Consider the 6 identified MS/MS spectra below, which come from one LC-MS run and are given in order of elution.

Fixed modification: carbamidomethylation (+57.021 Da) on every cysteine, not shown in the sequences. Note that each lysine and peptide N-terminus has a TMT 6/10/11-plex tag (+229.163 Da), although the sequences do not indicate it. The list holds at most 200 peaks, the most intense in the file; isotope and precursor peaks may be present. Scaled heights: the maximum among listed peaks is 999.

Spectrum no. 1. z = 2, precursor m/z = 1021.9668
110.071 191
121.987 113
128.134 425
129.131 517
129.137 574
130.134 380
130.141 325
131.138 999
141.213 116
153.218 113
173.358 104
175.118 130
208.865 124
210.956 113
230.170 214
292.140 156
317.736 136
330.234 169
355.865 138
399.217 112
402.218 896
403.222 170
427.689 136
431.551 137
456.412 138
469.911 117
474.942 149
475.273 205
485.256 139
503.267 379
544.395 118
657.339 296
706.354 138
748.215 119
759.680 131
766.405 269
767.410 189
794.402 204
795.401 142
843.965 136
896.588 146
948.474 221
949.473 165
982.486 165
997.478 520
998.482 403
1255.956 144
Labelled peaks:
mz,ion
175.118,y1 +R
706.354,y8
997.478,y11 +PGH
402.218,b2 +GD
503.267,b3 +T
657.339,b5 +PG
794.402,b6 +H
485.256,b3-H2O
948.474,b8-H3PO4
475.273,a3
766.405,a6
292.140,PGH internal
110.071,H immonium
230.170,cleaved tag
128.134,reporter
129.131,reporter
129.137,reporter
130.134,reporter
130.141,reporter
131.138,reporter
403.222,b2 isotope
767.410,a6 isotope
795.401,b6 isotope
949.473,b8-H3PO4 isotope
998.482,y11 isotope
Top hit: GDTPGHAT[Phospho]PGHGGATSSAR
Confidence: 90%
Theoretical neutral mass: 2041.9170 Da
Matched intensity: 74%
Bonds covered: 7 of 18

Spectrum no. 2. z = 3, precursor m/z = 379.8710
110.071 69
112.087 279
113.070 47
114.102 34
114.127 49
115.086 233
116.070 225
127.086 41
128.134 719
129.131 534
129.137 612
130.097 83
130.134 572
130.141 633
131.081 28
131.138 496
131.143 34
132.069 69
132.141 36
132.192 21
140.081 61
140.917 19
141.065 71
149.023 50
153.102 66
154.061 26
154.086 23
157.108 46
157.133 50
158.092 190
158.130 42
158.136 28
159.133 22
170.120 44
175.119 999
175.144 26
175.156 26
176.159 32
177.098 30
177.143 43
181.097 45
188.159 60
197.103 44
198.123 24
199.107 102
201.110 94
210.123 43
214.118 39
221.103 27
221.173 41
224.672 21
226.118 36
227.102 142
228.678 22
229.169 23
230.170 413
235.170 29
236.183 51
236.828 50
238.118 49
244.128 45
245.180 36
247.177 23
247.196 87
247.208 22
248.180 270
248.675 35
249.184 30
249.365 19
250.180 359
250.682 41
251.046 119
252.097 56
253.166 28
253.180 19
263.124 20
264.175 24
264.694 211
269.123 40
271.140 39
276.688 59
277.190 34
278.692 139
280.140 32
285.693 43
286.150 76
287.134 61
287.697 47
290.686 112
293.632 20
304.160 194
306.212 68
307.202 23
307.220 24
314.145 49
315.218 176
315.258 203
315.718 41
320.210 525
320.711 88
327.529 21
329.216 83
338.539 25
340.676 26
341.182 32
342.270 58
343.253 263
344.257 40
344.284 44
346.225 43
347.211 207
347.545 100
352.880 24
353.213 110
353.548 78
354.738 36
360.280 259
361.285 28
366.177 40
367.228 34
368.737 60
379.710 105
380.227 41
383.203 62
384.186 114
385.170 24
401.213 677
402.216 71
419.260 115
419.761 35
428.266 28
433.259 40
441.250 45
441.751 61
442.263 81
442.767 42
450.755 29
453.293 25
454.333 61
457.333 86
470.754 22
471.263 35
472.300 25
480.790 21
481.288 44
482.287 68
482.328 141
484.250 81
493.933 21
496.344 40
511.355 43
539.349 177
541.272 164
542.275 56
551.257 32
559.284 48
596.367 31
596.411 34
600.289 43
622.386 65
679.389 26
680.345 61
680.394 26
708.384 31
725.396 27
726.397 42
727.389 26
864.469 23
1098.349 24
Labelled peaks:
mz,ion
175.119,y1 +R
304.160,y2 +E
401.213,y3 +P
201.110,y3 2+
343.253,b1 +L
250.180,b2 2+ +R
278.692,b3 2+ +G
157.108,y1-H2O
158.092,y1-NH3
286.150,y2-H2O
287.134,y2-NH3
383.203,y3-H2O
384.186,y3-NH3
484.250,y4-H3PO4
541.272,y5-H3PO4
271.140,y5-H3PO4 2+
482.328,b2-NH3
539.349,b3-NH3
320.210,b4-H3PO4 2+
368.737,b5-H3PO4 2+
433.259,b6-H3PO4 2+
315.258,a1
347.211,parent-H3PO4 3+
199.107,PE-CO internal
227.102,PE internal
112.087,R-NH3 immonium
230.170,cleaved tag
128.134,reporter
129.131,reporter
129.137,reporter
130.134,reporter
130.141,reporter
131.138,reporter
131.143,reporter
132.141,reporter isotope
250.682,b2 2+ isotope
320.711,b4-H3PO4 2+ isotope
344.257,b1 isotope
347.545,parent-H3PO4 3+ isotope
402.216,y3 isotope
542.275,y5-H3PO4 isotope
Top hit: LRGT[Phospho]PER
Confidence: 99%
Theoretical neutral mass: 1136.5906 Da
Matched intensity: 60%
Bonds covered: 6 of 6

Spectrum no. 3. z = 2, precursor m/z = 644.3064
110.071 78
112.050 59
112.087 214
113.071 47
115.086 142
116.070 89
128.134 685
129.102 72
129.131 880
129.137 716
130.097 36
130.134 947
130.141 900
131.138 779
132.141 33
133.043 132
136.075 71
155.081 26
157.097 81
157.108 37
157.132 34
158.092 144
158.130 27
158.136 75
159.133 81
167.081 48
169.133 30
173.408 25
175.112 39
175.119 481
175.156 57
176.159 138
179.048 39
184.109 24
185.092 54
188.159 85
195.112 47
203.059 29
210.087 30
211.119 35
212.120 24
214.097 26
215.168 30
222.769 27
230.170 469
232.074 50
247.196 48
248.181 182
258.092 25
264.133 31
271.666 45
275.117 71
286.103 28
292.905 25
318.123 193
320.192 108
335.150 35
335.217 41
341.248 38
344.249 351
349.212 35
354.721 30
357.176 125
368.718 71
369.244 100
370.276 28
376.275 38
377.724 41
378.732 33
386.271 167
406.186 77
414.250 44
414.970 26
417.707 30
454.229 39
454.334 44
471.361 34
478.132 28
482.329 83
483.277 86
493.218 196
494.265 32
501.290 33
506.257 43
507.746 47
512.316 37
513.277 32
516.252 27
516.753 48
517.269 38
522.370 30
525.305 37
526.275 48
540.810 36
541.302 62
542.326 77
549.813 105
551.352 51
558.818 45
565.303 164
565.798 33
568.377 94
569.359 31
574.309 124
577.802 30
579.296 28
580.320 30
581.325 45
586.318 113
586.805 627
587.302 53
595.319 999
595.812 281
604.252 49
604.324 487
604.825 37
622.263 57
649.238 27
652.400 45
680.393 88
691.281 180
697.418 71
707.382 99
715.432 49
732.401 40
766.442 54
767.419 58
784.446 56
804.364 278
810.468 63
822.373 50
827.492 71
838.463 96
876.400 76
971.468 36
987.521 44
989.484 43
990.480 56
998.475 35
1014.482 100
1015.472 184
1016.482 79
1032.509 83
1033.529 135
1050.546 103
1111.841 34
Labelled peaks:
mz,ion
175.119,y1 +R
335.150,y2 +C
406.186,y3 +A
493.218,y4 +S
622.263,y5 +E
386.271,b1 +R
157.108,y1-H2O
158.092,y1-NH3
318.123,y2-NH3
604.252,y5-H2O
691.281,y6-H3PO4
804.364,y7-H3PO4
482.329,b2-NH3
568.377,b3-H3PO4
697.418,b4-H3PO4
349.212,b4-H3PO4 2+
784.446,b5-H3PO4
471.361,a2
595.319,parent-H3PO4 2+
112.087,R-NH3 immonium
133.043,C(cam) immonium
230.170,cleaved tag
128.134,reporter
129.131,reporter
129.137,reporter
130.134,reporter
130.141,reporter
131.138,reporter
132.141,reporter isotope
Top hit: RLS[Phospho]ESACR
Confidence: 98%
Theoretical neutral mass: 1286.6005 Da
Matched intensity: 52%
Bonds covered: 6 of 7

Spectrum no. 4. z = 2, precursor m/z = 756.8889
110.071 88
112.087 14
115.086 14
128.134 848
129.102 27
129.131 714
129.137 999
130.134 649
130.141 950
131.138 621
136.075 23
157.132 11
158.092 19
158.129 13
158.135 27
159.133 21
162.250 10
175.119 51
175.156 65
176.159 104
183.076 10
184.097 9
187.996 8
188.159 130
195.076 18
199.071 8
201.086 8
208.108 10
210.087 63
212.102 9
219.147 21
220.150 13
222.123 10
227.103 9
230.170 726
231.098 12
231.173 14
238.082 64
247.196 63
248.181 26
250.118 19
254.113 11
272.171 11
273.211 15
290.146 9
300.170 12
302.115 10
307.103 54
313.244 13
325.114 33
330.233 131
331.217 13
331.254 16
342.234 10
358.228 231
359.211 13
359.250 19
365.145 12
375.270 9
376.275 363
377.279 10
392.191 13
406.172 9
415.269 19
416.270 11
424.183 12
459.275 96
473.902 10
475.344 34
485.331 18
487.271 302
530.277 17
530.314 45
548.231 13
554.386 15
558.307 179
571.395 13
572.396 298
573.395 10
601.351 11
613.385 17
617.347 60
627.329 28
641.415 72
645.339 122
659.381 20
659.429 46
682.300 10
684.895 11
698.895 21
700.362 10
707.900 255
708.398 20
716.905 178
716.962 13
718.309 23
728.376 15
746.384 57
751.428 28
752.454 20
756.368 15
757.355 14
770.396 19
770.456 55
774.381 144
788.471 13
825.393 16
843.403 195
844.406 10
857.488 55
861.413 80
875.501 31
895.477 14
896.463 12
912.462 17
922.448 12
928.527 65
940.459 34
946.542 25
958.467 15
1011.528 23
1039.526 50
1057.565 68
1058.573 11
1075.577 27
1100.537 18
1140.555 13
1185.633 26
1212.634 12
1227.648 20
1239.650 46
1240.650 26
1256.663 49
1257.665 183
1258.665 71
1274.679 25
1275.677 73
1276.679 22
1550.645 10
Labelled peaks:
mz,ion
376.275,y1 +K
475.344,y2 +V
572.396,y3 +P
358.228,b1 +Q
487.271,b2 +E
558.307,b3 +A
645.339,b4 +S
774.381,b5 +E
359.250,y1-NH3
554.386,y3-H2O
641.415,y4-H3PO4
770.456,y5-H3PO4
857.488,y6-H3PO4
928.527,y7-H3PO4
1057.565,y8-H3PO4
627.329,b4-H2O
843.403,b6-H3PO4
940.459,b7-H3PO4
1039.526,b8-H3PO4
330.233,a1
459.275,a2
530.314,a3
617.347,a4
746.384,a5
707.900,parent-H3PO4 2+
183.076,EA-H2O internal
201.086,EA internal
230.170,cleaved tag
128.134,reporter
129.131,reporter
129.137,reporter
130.134,reporter
130.141,reporter
131.138,reporter
231.173,cleaved tag isotope
377.279,y1 isotope
573.395,y3 isotope
708.398,parent-H3PO4 2+ isotope
844.406,b6-H3PO4 isotope
1058.573,y8-H3PO4 isotope
Top hit: QEASES[Phospho]PVK
Confidence: 98%
Theoretical neutral mass: 1511.7638 Da
Matched intensity: 76%
Bonds covered: 8 of 8

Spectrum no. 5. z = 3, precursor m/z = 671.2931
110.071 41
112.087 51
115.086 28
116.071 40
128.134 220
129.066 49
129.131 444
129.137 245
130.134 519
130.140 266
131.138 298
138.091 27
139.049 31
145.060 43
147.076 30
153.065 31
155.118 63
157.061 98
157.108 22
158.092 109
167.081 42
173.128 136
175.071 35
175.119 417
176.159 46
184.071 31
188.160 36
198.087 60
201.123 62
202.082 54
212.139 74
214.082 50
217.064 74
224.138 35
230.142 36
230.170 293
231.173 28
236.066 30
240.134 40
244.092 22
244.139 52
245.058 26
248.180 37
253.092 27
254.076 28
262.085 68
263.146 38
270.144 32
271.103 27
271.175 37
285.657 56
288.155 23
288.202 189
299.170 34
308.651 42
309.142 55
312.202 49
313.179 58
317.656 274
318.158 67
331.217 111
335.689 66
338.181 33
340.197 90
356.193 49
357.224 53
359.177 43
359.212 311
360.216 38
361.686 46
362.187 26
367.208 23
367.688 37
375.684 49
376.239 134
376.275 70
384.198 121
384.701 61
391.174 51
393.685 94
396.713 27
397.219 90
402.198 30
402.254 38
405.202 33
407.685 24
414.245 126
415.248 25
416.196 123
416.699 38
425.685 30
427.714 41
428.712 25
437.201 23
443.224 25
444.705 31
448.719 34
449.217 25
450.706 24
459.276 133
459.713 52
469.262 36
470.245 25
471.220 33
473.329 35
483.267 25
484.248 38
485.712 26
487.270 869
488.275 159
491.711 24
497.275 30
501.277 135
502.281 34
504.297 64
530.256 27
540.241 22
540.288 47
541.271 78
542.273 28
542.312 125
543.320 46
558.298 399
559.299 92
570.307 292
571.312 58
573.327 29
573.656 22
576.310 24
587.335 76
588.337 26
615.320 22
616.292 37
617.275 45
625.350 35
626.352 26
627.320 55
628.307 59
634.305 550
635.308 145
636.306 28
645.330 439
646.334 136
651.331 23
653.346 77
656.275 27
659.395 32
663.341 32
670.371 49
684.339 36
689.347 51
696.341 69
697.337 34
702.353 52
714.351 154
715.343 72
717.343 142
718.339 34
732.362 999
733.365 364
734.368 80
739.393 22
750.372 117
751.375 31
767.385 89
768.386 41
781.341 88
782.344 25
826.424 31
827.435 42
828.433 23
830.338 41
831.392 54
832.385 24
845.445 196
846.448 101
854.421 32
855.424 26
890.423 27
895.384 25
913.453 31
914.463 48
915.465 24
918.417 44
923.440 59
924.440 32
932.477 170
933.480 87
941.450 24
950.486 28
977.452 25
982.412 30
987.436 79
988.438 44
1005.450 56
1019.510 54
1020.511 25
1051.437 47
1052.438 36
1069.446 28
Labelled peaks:
mz,ion
175.119,y1 +R
288.202,y2 +L
656.275,y6
830.338,y8 +SS
359.212,b1 +E
487.270,b2 +Q
634.305,b3 +M[Oxidation]
781.341,b4 +M[Oxidation]
895.384,b5 +N
982.412,b6 +S
1069.446,b7 +S
157.108,y1-H2O
158.092,y1-NH3
271.175,y2-NH3
357.224,y3-H3PO4
414.245,y4-H3PO4
501.277,y5-H3PO4
558.298,y6-H3PO4
645.330,y7-H3PO4
732.362,y8-H3PO4
845.445,y9-H3PO4
932.477,y10-H3PO4
1019.510,y11-H3PO4
469.262,b2-H2O
470.245,b2-NH3
570.307,b3-CH4SO
616.292,b3-H2O
617.275,b3-NH3
717.343,b4-CH4SO
918.417,b6-CH4SO
1005.450,b7-CH4SO
1051.437,b7-H2O
331.217,a1
459.276,a2
145.060,SG internal
147.076,SS-CO internal
157.061,SS-H2O internal
173.128,SI-CO internal
175.071,SS internal
184.071,NS-H2O internal
201.123,SI internal
202.082,NS internal
262.085,M[Oxidation]N internal
270.144,SSI-H2O internal
288.155,SSI internal
402.198,NSSI internal
112.087,R-NH3 immonium
230.170,cleaved tag
128.134,reporter
129.131,reporter
129.137,reporter
130.134,reporter
130.140,reporter
131.138,reporter
231.173,cleaved tag isotope
360.216,b1 isotope
415.248,y4-H3PO4 isotope
488.275,b2 isotope
502.281,y5-H3PO4 isotope
559.299,y6-H3PO4 isotope
571.312,b3-CH4SO isotope
635.308,b3 isotope
636.306,b3 2nd isotope
646.334,y7-H3PO4 isotope
733.365,y8-H3PO4 isotope
734.368,y8-H3PO4 2nd isotope
782.344,b4 isotope
846.448,y9-H3PO4 isotope
933.480,y10-H3PO4 isotope
1020.511,y11-H3PO4 isotope
1052.438,b7-H2O isotope
Top hit: EQM[Oxidation]M[Oxidation]NSSISSGSGS[Phospho]LR
Confidence: 98%
Theoretical neutral mass: 2010.8591 Da
Matched intensity: 64%
Bonds covered: 11 of 15

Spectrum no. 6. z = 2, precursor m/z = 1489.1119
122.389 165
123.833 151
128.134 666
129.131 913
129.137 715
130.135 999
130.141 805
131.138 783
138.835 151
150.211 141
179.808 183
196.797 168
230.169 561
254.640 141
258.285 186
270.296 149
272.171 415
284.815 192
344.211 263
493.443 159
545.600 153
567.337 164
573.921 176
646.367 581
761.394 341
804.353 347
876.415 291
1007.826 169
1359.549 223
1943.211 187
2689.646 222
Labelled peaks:
mz,ion
272.171,y2 +PR
646.367,y5 +FVQ
761.394,y6 +D
876.415,y7 +D
344.211,b1 +N
804.353,b5
230.169,cleaved tag
128.134,reporter
129.131,reporter
129.137,reporter
130.135,reporter
130.141,reporter
131.138,reporter
Top hit: NESEDNKFS[Phospho]DDS[Phospho]DDDFVQPR
Confidence: 85%
Theoretical neutral mass: 2976.2105 Da
Matched intensity: 71%
Bonds covered: 6 of 19

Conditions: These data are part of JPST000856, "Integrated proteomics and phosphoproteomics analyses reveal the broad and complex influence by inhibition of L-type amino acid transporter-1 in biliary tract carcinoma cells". The sample was prepared from Homo sapiens. Sample details: strain: KKU-100; material: biliary tract cancer cells; extract: IMAC phosphopeptide enrichment. Digestion enzyme: trypsin. Which instrument? Q Exactive.